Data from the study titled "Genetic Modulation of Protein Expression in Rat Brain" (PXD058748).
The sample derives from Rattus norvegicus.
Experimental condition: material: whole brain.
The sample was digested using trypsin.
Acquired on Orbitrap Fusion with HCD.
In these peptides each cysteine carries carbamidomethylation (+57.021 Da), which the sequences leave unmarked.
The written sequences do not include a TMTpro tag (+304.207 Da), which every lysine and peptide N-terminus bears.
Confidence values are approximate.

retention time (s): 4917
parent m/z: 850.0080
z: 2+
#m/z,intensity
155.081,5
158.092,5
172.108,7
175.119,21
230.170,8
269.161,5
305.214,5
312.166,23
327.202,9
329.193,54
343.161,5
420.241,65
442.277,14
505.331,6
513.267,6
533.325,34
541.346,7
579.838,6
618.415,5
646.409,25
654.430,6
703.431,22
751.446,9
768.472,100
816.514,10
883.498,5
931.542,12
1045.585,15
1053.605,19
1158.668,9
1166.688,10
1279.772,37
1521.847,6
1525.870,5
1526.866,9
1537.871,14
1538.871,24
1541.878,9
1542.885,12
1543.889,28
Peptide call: DLIGIDNLVIPGR
Certainty: 0.99
Monoisotopic mass: 1698.0001 Da
Error: +0.8 ppm
Explained intensity: 80%
Cleavages seen: 11 of 12
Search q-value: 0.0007
From protein: FERM, ARHGEF and pleckstrin domain-containing protein 1 (Farp1, F1LYQ8)
Organism: Rattus norvegicus
Neutral mass: 1698.001 Da
Order not shown by the fragments: P11-G12
Assigned peaks: 155.08 [int PG]; 158.09 [y1-NH3]; 175.12 [y1]; 305.21 [cleaved tag]; 312.17 [y3-NH3]; 327.20 [int NLV]; 329.19 [y3]; 343.16 [int IDN]; 420.24 [b1]; 442.28 [y4]; 505.33 [a2]; 533.33 [b2]; 541.35 [y5]; 618.42 [a3]; 646.41 [b3]; 654.43 [y6]; 703.43 [b4]; 751.45 [y7-NH3]; 768.47 [y7]; 816.51 [b5]; 883.50 [y8]; 931.54 [b6]; 1045.59 [b7]; 1053.61 [y10]; 1158.67 [b8]; 1166.69 [y11]; 1279.77 [y12]